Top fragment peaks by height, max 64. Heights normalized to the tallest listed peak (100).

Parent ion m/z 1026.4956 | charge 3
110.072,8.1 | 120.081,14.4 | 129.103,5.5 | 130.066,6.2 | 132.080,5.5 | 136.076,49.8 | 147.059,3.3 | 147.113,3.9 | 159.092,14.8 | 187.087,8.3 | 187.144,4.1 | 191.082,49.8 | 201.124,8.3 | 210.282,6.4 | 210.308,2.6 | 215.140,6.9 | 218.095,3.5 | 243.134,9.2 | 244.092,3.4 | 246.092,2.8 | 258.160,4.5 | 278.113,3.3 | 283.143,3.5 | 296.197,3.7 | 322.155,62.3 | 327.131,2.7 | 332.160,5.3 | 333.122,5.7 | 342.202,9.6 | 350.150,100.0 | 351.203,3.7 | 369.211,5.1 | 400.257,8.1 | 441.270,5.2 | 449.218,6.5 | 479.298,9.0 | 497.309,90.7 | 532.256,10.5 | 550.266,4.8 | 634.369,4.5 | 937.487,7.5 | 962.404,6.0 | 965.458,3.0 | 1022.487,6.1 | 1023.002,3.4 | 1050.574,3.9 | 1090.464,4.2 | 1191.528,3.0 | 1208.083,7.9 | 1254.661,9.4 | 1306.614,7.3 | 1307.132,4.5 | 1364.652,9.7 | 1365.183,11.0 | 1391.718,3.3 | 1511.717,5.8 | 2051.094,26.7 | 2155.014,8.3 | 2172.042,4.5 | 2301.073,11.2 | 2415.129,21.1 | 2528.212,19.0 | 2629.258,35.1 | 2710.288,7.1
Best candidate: YWVTLNEQNYNFNHGFITAMHPPGVK
Confidence: about even, 55%
Close rivals: YWVTLNEQNYNFNHGFLTAMHPPGVK - about even, 40%
I/L variants: identical fragment masses.
Measured neutral mass: 3076.465 Da
Peak assignments (best match):
* 147.11 = y1 +K
* 400.26 = y4 +PGV
* 497.31 = y5 +P
* 634.37 = y6 +H
* 937.49 = y9 +TAM
* 1050.57 = y10 +I
* 1254.66 = y12 +GF
* 1391.72 = y13 +H
* 965.46 = y17++
* 1022.49 = y18++ +N
* 2172.04 = y19 +Q
* 2301.07 = y20 +E
* 2415.13 = y21 +N
* 1208.08 = y21++
* 2528.21 = y22 +L
* 2629.26 = y23 +T
* 1364.65 = y24++ +V
* 350.15 = b2 +YW
* 449.22 = b3 +V
* 550.27 = b4 +T
* 129.10 = y1-H2O
* 2155.01 = y19-NH3
* 1306.61 = y23-NH3++
* 2710.29 = y24-H2O
* 532.26 = b4-H2O
* 322.16 = a2
* 187.14 = internal TL-CO
* 201.12 = internal VT
* 215.14 = internal TL
* 244.09 = internal NE
* 278.11 = internal NY
* 351.20 = internal PPGV
* 110.07 = immonium H
* 120.08 = immonium F
* 136.08 = immonium Y
* 159.09 = immonium W

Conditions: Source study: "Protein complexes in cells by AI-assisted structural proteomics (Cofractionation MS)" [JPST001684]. Sample source (organism): Bacillus subtilis subsp. subtilis str. 168. Experimental condition: strain: 168. The digest was prepared with trypsin. The peptides were measured on Q Exactive.